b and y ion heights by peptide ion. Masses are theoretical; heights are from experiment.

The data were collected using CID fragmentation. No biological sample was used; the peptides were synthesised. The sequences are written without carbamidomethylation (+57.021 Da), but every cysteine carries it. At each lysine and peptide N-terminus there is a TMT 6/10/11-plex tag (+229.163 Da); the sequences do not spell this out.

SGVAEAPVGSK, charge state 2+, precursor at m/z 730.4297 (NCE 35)
317.202 8 b1
374.224 17 b2
376.276 13 y1
463.308 10 y2
473.292 40 b3
520.329 38 y3
543.821 2 y9++
544.329 30 b4
619.398 7 y4
673.372 100 b5
744.409 77 b6
787.488 65 y6
841.462 5 b7
916.530 25 y7
940.530 20 b8
987.567 48 y8
997.552 6 b9
1084.584 6 b10
1086.636 6 y9
1143.657 13 y10

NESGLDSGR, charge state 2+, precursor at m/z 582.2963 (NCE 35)
175.119 5 y1
232.140 1 y2
302.656 4 y6++
319.172 82 y3
344.213 5 b1
434.199 3 y4
473.256 15 b2
547.283 2 y5
560.288 7 b3
604.305 2 y6
617.309 6 b4
691.337 13 y7
730.393 10 b5
820.380 4 y8
845.420 100 b6
932.452 4 b7
989.474 5 b8

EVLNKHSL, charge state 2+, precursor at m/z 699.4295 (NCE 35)
356.193 8 y3
357.229 2 y4++
359.213 42 b1
414.250 1 y5++
458.281 34 b2
470.793 1 y6++
520.327 7 y7++
521.837 30 b5++
571.365 27 b3
590.366 81 b6++
633.882 100 b7++
685.408 22 b4
713.451 14 y4
827.494 33 y5
940.578 34 y6
1039.646 30 y7
1042.666 18 b5

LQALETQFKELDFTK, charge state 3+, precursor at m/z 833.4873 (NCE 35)
343.254 14 b1
376.276 28 y1
471.313 19 b2
477.323 8 y2
542.350 15 b3
624.392 87 y3
655.434 12 b4
669.905 11 y7++
739.419 27 y4
743.440 18 y8++
759.458 28 b9++
784.477 25 b5
807.469 9 y9++
823.980 13 b10++
852.503 17 y5
857.993 30 y10++
880.522 14 b11++
885.524 5 b6
922.514 9 y11++
938.035 100 b12++
979.056 14 y12++
981.545 14 y6
1011.569 12 b13++
1013.583 9 b7
1014.575 30 y13++
1062.093 6 b14++
1078.604 16 y14++
1160.651 5 b8
1338.803 5 y7
1485.872 2 y8
1646.952 2 b10
1875.063 2 b12